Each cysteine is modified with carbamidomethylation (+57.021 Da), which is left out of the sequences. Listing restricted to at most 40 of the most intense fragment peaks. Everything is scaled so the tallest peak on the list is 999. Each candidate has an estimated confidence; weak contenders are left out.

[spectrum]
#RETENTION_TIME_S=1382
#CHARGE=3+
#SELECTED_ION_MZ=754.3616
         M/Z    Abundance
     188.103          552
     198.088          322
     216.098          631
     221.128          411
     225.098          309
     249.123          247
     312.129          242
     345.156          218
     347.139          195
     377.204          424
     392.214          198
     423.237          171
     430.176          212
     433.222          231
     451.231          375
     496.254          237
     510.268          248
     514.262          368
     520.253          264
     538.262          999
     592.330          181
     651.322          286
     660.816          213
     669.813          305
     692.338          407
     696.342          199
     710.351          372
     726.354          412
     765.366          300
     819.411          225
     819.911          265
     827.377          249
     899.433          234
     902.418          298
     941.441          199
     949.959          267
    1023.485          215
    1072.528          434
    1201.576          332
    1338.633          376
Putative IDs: {"NTFTCSVLHEGLHNHHTEK": "99%"}
Modified residues: only the fixed ones | Monoisotopic mass: 2260.0443 Da | Precursor mass error: +8.2 ppm | Share of listed intensity explained: 60% | Bonds covered: 13 of 18 | Measured neutral mass: 2260.063 Da | Peptide ends: one end was not made by the enzyme
What each peak is: a2 (188.103), b2-H2O (198.088), b2 (216.098), y4-NH3++ (249.123), b3-H2O (345.156), int(CSV) (347.139), y3 (377.204), y4-H2O (496.254), y4 (514.262), y5 (651.322), y11-H2O++ (660.816), y11++ (669.813), y12++ (726.354), y6 (765.366), y14++ (819.411), y14++ iso1 (819.911), y15++ (899.433), y7 (902.418), y16-NH3++ (941.441), y16++ (949.959), y17++ (1023.485), y9 (1072.528), y10 (1201.576), y11 (1338.633)

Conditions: Peptides were generated by digestion with trypsin. Recorded with HCD fragmentation (instrument: Q Exactive).